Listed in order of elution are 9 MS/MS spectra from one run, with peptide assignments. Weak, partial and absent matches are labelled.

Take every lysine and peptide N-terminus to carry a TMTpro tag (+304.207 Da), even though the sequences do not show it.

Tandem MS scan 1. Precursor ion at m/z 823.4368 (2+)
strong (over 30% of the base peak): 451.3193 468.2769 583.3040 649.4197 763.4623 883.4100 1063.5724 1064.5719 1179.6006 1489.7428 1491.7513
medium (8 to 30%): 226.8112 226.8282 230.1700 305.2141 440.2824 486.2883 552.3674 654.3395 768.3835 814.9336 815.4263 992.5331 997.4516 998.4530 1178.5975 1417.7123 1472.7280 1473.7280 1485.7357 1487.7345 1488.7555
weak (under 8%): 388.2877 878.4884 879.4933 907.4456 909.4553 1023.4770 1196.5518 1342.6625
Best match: YN[Deamidated]ANDNPTK - 0.99
PTMs: deamidation on N2; Chemical formula: C59[13C]14H114N14[15N]4O24; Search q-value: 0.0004; Order not shown by the fragments: none
Labelled peaks:
y1+ +K	451.32
y2+ +T	552.37
y3+ +P	649.42
y4+ +N	763.46
y5+ +D	878.49
y6+ +N	992.53
y7+ +A	1063.57
y8+ +N[Deamidated]	1178.60
b1+ +Y	468.28
b2+ +N[Deamidated]	583.30
b3+ +A	654.34
b4+ +N	768.38
b5+ +D	883.41
b6+ +N	997.45
a1+	440.28
tag ion	305.21
y5+ iso1	879.49
b6+ iso1	998.45

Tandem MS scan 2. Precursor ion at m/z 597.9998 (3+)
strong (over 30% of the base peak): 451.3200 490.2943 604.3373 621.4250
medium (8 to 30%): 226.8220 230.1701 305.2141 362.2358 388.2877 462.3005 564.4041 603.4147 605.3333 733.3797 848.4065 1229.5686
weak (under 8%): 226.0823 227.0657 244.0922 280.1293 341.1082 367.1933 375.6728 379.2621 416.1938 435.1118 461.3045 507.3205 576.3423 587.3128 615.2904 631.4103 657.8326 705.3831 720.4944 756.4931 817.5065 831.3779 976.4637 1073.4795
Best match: unknown

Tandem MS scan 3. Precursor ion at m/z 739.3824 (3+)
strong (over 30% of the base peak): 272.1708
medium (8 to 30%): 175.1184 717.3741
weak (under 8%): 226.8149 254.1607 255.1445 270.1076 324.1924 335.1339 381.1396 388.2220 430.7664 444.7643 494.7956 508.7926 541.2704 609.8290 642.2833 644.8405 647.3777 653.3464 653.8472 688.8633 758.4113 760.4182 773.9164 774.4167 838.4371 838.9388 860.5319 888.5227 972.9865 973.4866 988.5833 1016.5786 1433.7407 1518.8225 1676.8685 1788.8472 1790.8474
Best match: RADQIQW[Oxidation]SAGIEPGDPR - 0.90
PTMs: oxidation on W7; Chemical formula: C89[13C]7H151N27[15N]2O31; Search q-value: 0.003; Order not shown by the fragments: R1-D3, P13-D15
Labelled peaks:
y1+ +R	175.12
y2+ +P	272.17
y5+ +PGD	541.27
b3+ +RAD	647.38
b3++	324.19
b4++ +Q	388.22
b5+ +I	888.52
b5++	444.76
b6+ +Q	1016.58
b6++	508.79
b7++ +W[Oxidation]	609.83
b8++ +S	653.35
b9++ +A	688.86
b10+ +G	1433.74
b10++	717.37
b11++ +I	773.92
b12++ +E	838.44
b15++ +PGD	972.99
y2-H2O+	254.16
y2-NH3+	255.14
b4-NH3+	758.41
a6+	988.58
PGD internal	270.11
b8++ iso1	653.85
b11++ iso1	774.42
b12++ iso1	838.94
b15++ iso1	973.49

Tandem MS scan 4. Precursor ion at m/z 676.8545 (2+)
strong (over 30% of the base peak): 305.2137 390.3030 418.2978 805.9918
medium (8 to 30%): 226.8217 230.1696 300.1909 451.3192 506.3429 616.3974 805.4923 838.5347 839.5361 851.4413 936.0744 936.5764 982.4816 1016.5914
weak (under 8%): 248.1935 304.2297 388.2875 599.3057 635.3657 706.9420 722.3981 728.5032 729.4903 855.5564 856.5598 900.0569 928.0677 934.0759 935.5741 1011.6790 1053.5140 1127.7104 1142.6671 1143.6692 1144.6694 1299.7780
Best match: ATGTSEMAPAL - 0.80
Labelled peaks:
y3+ +PAL	300.19
b4+	635.37
b5+ +S	722.40
b6+ +E	851.44
b7+ +M	982.48
b8+ +A	1053.51
tag ion	305.21

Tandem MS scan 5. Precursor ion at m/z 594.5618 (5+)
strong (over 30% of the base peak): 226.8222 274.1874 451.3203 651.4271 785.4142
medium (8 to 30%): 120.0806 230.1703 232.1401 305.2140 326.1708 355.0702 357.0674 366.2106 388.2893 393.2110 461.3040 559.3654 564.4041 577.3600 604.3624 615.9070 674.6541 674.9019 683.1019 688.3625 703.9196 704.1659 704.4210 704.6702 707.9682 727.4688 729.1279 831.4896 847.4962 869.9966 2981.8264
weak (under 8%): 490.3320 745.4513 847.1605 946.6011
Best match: LKD[Dehydrated]GLLAIAEKHPEIGDVR - 0.35
Labelled peaks:
y2+ +VR	274.19
y6+	688.36
y7+ +P	785.41
y7++	393.21
y13++	870.00
b5++	559.37
b6++ +L	615.91
b7++ +A	651.43
b8++ +I	707.97
b11+++ +AEK	683.10
tag ion	305.21

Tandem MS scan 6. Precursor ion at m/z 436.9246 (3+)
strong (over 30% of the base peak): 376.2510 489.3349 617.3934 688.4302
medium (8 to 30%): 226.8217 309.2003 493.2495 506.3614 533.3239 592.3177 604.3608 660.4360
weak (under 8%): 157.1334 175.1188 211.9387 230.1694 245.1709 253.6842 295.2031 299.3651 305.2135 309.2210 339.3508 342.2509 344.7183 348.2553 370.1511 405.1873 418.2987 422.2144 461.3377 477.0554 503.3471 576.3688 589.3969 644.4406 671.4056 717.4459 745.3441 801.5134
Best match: LDAIVAW[Trp->Kynurenin]GR - 0.90
PTMs: oxidation to kynurenine on W7; Chemical formula: C53[13C]7H98N14[15N]2O16; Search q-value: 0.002; Source protein: NADH-quinone oxidoreductase subunit B (nuoB, Q6MIR4); Taxon: Bdellovibrio bacteriovorus; Order not shown by the fragments: W7-G8
Labelled peaks:
y1+ +R	175.12
y3+ +W[Trp->Kynurenin]G	422.21
y4+ +A	493.25
y5+ +V	592.32
b1+ +L	418.30
b2+ +D	533.32
b3+ +A	604.36
b4+ +I	717.45
y3-NH3+	405.19
a3+	576.37
tag ion	305.21

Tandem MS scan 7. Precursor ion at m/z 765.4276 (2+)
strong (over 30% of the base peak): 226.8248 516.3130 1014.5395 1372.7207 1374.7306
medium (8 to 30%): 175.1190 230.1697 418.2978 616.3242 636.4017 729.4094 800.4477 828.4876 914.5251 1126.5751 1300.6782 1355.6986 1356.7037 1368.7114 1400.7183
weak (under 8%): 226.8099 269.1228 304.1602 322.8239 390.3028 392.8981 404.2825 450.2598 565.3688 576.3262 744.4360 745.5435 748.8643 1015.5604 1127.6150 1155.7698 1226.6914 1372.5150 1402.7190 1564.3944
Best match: VD[Dehydrated]DLAVDLVER - 0.45 / VDD[Dehydrated]LAVDLVER - 0.45
Labelled peaks (top candidate):
y1+ +R	175.12
y2+ +E	304.16
y4+ +LV	516.31
y8+	914.53
y10+ +D[Dehydrated]D	1126.58
b1+ +V	404.28
b3+ +D[Dehydrated]D	616.32
b4+ +L	729.41
b5+ +A	800.45
b7+ +VD	1014.54
b8+ +L	1127.62
b9+ +V	1226.69

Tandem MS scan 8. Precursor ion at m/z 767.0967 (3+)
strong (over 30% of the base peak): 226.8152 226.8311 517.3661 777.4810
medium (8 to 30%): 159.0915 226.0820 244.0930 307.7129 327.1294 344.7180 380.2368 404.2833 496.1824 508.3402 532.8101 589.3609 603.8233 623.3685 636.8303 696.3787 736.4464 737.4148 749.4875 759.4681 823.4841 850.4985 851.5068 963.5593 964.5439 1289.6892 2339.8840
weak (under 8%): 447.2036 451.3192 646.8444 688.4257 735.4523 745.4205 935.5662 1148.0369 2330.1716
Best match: LTW[Dioxidation]LNVNDALSIDGK - 0.85
PTMs: dioxidation on W3; Chemical formula: C90[13C]14H169N21[15N]4O32; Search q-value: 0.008; Order not shown by the fragments: L1-W3, V6-L10
Labelled peaks:
y1+ +K	451.32
y2+ +G	508.34
y3+ +D	623.37
y4+ +I	736.45
y5+ +S	823.48
b3+ +LTW[Dioxidation]	737.41
b4+ +L	850.50
b5+ +N	964.54
imm(W)	159.09

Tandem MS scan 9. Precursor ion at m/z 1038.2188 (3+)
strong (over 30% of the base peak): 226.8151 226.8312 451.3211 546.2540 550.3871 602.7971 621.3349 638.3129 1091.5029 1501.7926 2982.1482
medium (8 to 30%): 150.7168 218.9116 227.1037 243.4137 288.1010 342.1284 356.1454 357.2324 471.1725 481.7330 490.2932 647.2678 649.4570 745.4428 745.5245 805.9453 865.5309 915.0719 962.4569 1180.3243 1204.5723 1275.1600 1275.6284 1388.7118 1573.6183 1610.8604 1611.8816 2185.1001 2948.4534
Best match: GQMPEDEIALLPEEYQVESVVK via the M+1 peak - 0.99
PTMs: only the fixed ones; Chemical formula: C126[13C]14H225N27[15N]4O45S; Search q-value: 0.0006; Order not shown by the fragments: G1-Q2, P4-D6, P12-V17, E18-S19
Labelled peaks:
y1+ +K	451.32
y2+ +V	550.39
y3+ +V	649.46
y5+ +ES	865.53
y11+	1610.86
y11++	805.95
b2+ +GQ	490.29
b3+ +M	621.33
b6+ +PED	962.46
b7+ +E	1091.50
b8+ +I	1204.57
b9+ +A	1275.63
b10+ +L	1388.71
b11+ +L	1501.79
PE internal	227.10
PED internal	342.13
PEE internal	356.15
PEDE internal	471.17
PEEYQ internal	647.27

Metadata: Digested with trypsin. Acquisition instrument: Orbitrap Fusion Lumos.